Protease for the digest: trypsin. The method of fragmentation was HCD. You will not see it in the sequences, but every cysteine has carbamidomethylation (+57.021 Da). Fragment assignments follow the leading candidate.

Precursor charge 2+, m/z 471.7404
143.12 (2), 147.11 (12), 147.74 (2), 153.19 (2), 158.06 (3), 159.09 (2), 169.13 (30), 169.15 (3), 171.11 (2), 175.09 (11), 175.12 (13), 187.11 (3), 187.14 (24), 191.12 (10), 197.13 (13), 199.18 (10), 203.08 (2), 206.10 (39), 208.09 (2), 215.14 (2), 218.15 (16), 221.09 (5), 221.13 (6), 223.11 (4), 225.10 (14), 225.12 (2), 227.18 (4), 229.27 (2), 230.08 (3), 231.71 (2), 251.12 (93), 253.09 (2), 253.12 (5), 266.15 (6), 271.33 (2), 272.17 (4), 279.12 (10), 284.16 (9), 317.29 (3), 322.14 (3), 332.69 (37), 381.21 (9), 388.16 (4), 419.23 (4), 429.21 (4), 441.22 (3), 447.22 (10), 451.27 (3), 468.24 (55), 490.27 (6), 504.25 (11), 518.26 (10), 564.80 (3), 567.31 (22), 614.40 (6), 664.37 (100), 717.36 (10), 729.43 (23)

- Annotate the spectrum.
  - y(1), 147.11
- int PV-CO, 169.13
- int VS, 187.11
- int PV, 197.13
- y(2), 218.15
- a(2), 251.12
- b(2), 279.12
- y(5)++, 284.16
- int SYA, 322.14
- y(6)++, 332.69
- y(3), 381.21
- int PVSY, 447.22
- y(4), 468.24
- int PVSYA, 518.26
- y(5), 567.31
- y(6), 664.37

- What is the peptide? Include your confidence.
  MFPVSYAK 99%

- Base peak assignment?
  The ion observed at m/z 664.37 is y(6). It represents the last 6 residues (PVSYAK), charge 1+.